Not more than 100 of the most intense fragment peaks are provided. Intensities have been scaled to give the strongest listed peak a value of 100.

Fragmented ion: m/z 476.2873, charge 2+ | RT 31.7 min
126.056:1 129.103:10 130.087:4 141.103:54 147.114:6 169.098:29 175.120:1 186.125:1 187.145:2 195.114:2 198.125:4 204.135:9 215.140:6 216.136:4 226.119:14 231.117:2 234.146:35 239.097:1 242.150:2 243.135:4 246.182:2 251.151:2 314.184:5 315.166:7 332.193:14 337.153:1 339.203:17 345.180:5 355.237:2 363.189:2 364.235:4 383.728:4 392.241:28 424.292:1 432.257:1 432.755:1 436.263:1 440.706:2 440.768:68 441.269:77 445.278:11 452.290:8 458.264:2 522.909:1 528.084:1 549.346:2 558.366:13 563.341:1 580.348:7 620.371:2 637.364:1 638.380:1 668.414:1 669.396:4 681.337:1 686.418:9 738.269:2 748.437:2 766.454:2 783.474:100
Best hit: APPQLIQGK [0.99]
Mods: none | Chemical formula: C43H74N12O12 | Calculated monoisotopic mass: 950.5549 Da | Precursor mass error: +5.4 ppm | Source protein: PDZ domain-containing protein MAGIX (MAGIX, Q9H6Y5) | Neutral mass: 950.560 Da | Order not fixed by the main ion series: none
What each peak is: 783.474: y7+, 441.269: y8++ iso1, 440.768: y8++, 141.103: a2+, 169.098: b2+, 392.241: y7++, 339.203: int PQL, 332.193: y3+, 226.119: int PQ, 558.366: y5+, 445.278: y4+, 129.103: y1-H2O+, 204.135: y2+, 686.418: y6+, 452.290: int PQLI, 315.166: y3-NH3+, 580.348: int PQLIQ, 147.114: y1+, 314.184: y3-H2O+, 669.396: y6-NH3+, 383.728: y7-NH3++, 130.087: y1-NH3+, 198.125: int PQ-CO, 748.437: b7+, 766.454: y7-NH3+, 195.114: int PP, 355.237: int QLI, 242.150: int QL, 637.364: int PQLIQG, 432.755: y8-NH3++ iso1, 432.257: y8-NH3++, 186.125: y2-H2O+

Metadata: Derived from Homo sapiens. The experiment used HCD for fragmentation.